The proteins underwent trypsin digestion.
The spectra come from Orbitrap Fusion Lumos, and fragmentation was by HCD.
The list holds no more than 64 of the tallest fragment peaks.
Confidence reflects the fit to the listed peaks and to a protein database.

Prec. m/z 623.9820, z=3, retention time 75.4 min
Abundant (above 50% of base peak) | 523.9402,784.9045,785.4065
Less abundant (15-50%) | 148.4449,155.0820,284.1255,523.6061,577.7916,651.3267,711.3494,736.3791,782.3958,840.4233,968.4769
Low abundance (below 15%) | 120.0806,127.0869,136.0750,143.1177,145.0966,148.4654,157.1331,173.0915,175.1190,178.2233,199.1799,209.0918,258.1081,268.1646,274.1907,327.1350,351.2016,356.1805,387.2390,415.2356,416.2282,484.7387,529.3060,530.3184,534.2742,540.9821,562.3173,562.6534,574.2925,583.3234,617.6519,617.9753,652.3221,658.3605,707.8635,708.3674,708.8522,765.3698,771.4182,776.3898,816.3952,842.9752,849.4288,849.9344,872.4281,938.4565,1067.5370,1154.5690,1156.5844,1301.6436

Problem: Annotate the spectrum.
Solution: 175.12 y1, 274.19 y2, 574.29 y5, 711.35 y6, 356.18 y6++, 782.40 y7, 968.48 y8, 484.74 y8++, 1067.54 y9, 534.27 y9++, 1154.57 y10, 577.79 y10++, 1301.64 y11, 651.33 y11++, 707.86 y12++, 736.38 y13++, 784.90 y14++, 523.61 y14+++, 849.43 y15++, 173.09 b2, 765.37 y7-NH3, 776.39 y14-NH3++, 840.42 y15-H2O++, 155.08 b2-H2O, 284.13 b3-H2O, 145.10 a2, 617.98 precursor-H2O+++, 268.16 internal PGL, 415.24 internal PGLF, 120.08 immonium F, 523.94 y14+++ M+1, 708.37 y12++ M+1, 785.41 y14++ M+1, 849.93 y15++ M+1

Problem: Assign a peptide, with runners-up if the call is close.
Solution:
- ATEPGLFSVWAHNGEVR (prob. 0.99)